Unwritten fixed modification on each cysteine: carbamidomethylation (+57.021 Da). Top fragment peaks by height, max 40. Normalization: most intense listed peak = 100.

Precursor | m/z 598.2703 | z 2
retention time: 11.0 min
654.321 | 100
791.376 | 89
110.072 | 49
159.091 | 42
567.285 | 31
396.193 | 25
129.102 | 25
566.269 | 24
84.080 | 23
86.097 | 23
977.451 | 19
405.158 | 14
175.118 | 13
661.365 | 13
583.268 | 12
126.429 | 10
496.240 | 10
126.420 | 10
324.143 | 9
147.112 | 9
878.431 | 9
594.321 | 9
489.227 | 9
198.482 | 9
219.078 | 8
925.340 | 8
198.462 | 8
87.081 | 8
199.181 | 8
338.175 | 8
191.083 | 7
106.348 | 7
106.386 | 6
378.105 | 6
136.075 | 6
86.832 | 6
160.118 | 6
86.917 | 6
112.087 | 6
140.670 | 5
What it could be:
  M(+15.99)AWHSAGTYR, 99%
Mods: oxidation on M1 | Formula: C52H74N16O15S | Precursor error: +1.7 ppm | Share of listed intensity explained: 65% | Backbone bonds with an ion: 5 of 9 | Protein match: Catalase-peroxidase (katG, A0A8S8ZXI8) | Protein positions: 88-97
Peaks accounted for:
m/z 175.118: y(1)
m/z 567.285: y(5)
m/z 654.321: y(6)
m/z 791.376: y(7)
m/z 396.193: y(7)++
m/z 977.451: y(8)
m/z 489.227: y(8)++
m/z 219.078: b(2)
m/z 405.158: b(3)
m/z 191.083: a(2)
m/z 566.269: parent-CH4SO++
m/z 324.143: internal WH
m/z 110.072: imm H
m/z 112.087: imm R-NH3
m/z 136.075: imm Y
m/z 159.091: imm W

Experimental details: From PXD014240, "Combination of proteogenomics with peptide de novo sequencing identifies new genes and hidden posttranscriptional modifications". The sample is from Sordaria macrospora. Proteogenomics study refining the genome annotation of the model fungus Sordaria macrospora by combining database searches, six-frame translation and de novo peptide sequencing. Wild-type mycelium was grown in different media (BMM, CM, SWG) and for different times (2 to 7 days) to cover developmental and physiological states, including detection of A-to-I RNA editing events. Conditions of this sample: strain: R19027 (wild type); genotype: wild type; genome: PRJNA391581; material: mycelium; time: 7 days; medium: BMM liquid medium; method: trypsin digestion, pH 8. Digestion enzyme: trypsin.